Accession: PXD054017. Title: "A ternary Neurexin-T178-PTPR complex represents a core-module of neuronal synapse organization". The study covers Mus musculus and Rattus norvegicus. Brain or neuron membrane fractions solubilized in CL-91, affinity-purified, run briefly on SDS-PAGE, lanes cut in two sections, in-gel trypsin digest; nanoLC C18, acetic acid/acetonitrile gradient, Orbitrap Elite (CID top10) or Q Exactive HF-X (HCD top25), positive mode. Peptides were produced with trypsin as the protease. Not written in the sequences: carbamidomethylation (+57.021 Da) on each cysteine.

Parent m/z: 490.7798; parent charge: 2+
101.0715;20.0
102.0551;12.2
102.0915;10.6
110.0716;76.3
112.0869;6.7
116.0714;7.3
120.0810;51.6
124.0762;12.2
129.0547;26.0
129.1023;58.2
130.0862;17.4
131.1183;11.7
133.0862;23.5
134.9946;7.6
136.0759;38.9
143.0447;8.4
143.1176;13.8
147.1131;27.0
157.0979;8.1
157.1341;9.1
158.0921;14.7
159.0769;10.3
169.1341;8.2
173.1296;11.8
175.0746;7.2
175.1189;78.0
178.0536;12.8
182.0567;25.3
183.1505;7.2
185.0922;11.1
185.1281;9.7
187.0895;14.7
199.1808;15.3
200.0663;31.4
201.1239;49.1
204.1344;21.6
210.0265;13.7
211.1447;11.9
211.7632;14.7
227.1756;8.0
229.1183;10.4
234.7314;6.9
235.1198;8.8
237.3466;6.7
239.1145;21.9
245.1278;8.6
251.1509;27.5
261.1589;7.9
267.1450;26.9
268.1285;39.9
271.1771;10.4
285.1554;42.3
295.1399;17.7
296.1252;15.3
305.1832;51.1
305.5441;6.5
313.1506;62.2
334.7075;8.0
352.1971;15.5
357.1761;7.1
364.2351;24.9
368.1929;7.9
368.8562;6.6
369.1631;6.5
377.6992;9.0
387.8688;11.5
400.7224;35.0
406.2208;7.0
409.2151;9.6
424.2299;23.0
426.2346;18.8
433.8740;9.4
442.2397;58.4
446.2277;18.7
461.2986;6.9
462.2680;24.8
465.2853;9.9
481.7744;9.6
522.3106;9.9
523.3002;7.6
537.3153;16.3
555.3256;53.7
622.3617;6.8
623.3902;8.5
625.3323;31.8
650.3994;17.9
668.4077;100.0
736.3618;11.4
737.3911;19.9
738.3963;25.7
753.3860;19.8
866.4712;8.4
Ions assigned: 147.1131 (y1); 204.1344 (y2); 305.1832 (y3); 442.2397 (y4); 555.3256 (y5); 668.4077 (y6); 334.7075 (y6(2+)); 143.0447 (b1); 200.0663 (b2); 313.1506 (b3); 426.2346 (b4); 129.1023 (y1-H2O); 130.0862 (y1-NH3); 424.2299 (y4-H2O); 537.3153 (y5-H2O); 650.3994 (y6-H2O); 182.0567 (b2-H2O); 295.1399 (b3-H2O); 296.1252 (b3-NH3); 285.1554 (a3); 481.7744 (p-H2O(2+)); 352.1971 (int. LHT); 364.2351 (int. ILH); 465.2853 (int. ILHT); 110.0716 (immonium H)
Potential peptides:
  [Formyl]-NGLILHTGK, 85%
Elemental formula: C43H73N13O13
Matched intensity: 44%
Backbone bonds with an ion: 8 of 8
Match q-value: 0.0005
Observed mass: 979.545 Da